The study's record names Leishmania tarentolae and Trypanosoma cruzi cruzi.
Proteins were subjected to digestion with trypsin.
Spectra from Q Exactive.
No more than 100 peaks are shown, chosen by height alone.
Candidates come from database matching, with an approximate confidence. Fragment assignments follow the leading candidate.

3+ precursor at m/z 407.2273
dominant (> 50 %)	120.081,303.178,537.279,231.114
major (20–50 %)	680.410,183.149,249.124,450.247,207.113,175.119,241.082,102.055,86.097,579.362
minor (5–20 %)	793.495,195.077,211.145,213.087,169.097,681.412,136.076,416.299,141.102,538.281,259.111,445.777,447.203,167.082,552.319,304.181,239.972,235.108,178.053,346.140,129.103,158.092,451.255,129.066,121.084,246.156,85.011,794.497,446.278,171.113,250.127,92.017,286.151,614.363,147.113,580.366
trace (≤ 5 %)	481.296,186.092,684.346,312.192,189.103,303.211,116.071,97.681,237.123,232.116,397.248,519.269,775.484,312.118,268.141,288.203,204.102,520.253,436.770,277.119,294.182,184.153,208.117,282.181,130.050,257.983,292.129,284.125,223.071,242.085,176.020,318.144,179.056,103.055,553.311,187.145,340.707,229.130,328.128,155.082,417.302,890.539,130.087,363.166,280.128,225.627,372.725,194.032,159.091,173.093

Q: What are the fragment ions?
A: 147.113 [y1 +K], 303.211 [y2 +R], 416.299 [y3 +L], 579.362 [y4 +Y], 680.410 [y5 +T], 340.707 [y5^2+], 793.495 [y6 +L], 397.248 [y6^2+], 890.539 [y7 +P], 445.777 [y7^2+], 481.296 [y8^2+ +A], 537.279 [b9^2+], 129.103 [y1-18], 130.087 [y1-17], 775.484 [y6-18], 436.770 [y7-18^2+], 241.082 [b2-18], 312.118 [b3-18], 102.055 [a1], 282.181 [internal APL], 294.182 [internal PLT-18], 312.192 [internal PLT], 86.097 [imm L/I], 136.076 [imm Y], 242.085 [b2-18 isotope], 417.302 [y3 isotope], 446.278 [y7^2+ isotope], 580.366 [y4 isotope], 681.412 [y5 isotope], 794.497 [y6 isotope]

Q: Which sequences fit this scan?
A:
- EEAPLTYLRK (prob. 0.99)

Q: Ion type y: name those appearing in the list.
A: y1, y2, y3, y4, y5, y6, y7 and y8.

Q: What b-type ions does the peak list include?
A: b9.

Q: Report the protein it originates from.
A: Uncharacterized protein (LtaPh_1507700, A0A640KDV4, Leishmania tarentolae), residues 487 to 496.

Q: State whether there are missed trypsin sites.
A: 1, C-terminal to R9.